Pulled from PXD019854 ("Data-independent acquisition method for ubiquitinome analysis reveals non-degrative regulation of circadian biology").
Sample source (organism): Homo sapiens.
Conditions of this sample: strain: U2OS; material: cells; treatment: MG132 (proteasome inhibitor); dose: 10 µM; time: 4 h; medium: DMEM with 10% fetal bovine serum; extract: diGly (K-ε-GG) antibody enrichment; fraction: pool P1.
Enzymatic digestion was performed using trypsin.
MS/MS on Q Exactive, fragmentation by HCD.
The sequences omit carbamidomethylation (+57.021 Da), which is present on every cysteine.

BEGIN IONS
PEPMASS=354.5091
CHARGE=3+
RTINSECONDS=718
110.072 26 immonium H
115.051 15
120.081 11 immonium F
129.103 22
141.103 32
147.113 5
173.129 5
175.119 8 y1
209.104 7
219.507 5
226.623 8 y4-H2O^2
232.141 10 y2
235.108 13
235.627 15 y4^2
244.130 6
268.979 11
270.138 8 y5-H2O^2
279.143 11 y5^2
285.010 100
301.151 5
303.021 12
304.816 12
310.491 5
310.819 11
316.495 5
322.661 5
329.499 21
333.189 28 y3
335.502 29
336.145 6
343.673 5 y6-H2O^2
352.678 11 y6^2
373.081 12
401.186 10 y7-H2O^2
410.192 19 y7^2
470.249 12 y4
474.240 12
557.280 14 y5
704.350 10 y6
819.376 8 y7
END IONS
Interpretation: K[+114.0429]DFSHTGR - 0.99
PTMs: a diglycine remnant of ubiquitin on K1; Molecular formula: C44H68N16O15; Theoretical neutral mass: 1060.5050 Da; Mass error: +0.4 ppm; Bonds covered: 7 of 7; Protein: DNA replication licensing factor MCM4 (MCM4, P33991); Residues: 490-497; Organism: Homo sapiens